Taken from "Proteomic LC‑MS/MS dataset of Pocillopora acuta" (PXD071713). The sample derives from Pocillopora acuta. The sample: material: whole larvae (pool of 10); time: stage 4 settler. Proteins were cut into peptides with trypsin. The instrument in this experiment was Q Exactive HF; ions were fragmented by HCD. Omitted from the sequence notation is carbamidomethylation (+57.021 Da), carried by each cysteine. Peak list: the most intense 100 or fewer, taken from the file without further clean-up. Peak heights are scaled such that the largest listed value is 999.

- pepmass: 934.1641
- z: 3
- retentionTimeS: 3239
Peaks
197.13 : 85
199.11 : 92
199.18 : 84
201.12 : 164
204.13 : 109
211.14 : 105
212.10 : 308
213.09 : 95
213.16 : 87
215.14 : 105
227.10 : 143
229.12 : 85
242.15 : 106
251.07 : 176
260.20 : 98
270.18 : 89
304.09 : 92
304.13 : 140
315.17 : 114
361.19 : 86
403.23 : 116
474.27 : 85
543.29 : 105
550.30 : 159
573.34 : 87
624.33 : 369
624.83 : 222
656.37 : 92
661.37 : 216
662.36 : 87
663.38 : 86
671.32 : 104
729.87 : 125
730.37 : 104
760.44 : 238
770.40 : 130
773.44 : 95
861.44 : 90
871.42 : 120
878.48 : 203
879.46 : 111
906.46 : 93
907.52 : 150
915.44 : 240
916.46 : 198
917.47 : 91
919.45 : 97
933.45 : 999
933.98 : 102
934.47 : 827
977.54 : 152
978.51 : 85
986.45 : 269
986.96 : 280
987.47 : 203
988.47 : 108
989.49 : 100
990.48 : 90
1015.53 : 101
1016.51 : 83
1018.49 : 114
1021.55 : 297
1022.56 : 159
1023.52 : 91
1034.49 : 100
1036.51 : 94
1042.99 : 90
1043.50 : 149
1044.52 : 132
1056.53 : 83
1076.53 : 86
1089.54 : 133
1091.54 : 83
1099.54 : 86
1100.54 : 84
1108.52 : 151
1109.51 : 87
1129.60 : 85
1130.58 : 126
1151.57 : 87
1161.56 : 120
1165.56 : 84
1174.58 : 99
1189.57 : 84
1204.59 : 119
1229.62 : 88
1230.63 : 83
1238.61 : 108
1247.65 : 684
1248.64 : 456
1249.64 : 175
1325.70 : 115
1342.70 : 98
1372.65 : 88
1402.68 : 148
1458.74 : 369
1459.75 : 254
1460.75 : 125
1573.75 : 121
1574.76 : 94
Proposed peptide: LVGFGVSLLQNVDPNPENFVCAGIIK (secure, 99%)
Modified residues: only the fixed ones | Molecular formula: C127H202N32O37S | Calculated mass: 2799.4629 Da | Precursor mass error: +2.7 ppm | Matched intensity: 34% | Backbone bonds with an ion: 13 of 25 | Precursor neutral mass: 2799.470 Da
Assigned peaks: 213.16 -> b2, 242.15 -> int. AGI, 260.20 -> y2, 270.18 -> b3, 361.19 -> int. NFV, 474.27 -> b5, 573.34 -> b6, 624.33 -> y11²⁺, 624.83 -> y11²⁺ isotope, 661.37 -> y6, 729.87 -> y13²⁺, 730.37 -> y13²⁺ isotope, 760.44 -> y7, 773.44 -> b8, 907.52 -> y8, 1021.55 -> y9, 1022.56 -> y9 isotope, 1229.62 -> y11-H2O, 1230.63 -> y11-H2O isotope, 1247.65 -> y11, 1248.64 -> y11 isotope, 1249.64 -> y11 2nd isotope, 1325.70 -> b13-NH3, 1458.74 -> y13, 1459.75 -> y13 isotope, 1460.75 -> y13 2nd isotope, 1573.75 -> y14, 1574.76 -> y14 isotope